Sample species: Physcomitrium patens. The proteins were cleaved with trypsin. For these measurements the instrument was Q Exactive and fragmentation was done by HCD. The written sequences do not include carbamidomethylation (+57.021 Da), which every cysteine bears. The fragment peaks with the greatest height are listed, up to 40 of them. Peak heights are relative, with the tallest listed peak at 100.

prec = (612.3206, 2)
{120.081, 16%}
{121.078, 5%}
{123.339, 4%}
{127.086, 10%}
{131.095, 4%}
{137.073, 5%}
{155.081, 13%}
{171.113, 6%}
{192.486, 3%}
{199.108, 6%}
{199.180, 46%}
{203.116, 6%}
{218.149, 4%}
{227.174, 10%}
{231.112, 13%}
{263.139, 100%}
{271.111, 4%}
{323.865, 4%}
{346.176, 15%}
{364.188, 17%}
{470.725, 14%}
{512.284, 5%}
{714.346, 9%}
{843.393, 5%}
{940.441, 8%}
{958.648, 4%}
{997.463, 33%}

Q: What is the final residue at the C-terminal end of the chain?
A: K (lysine).

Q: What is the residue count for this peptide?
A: Number of residues: 11.

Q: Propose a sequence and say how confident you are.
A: IIGPESDFFAK
ID confidence: near certain, 99%

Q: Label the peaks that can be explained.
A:
ion	m/z
Imm-F	120.081
int. GP-CO	127.086
int. GP	155.081
int. IG	171.113
a2	199.180
y2	218.149
b2	227.174
y8^2	470.725
y4	512.284
y6	714.346
y7	843.393
y8	940.441
y9	997.463

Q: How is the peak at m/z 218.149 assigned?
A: m/z 218.149 is assigned as y2, that is, the last 2 residues (AK), charge 1+.

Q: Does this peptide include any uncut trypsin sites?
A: Count: 0.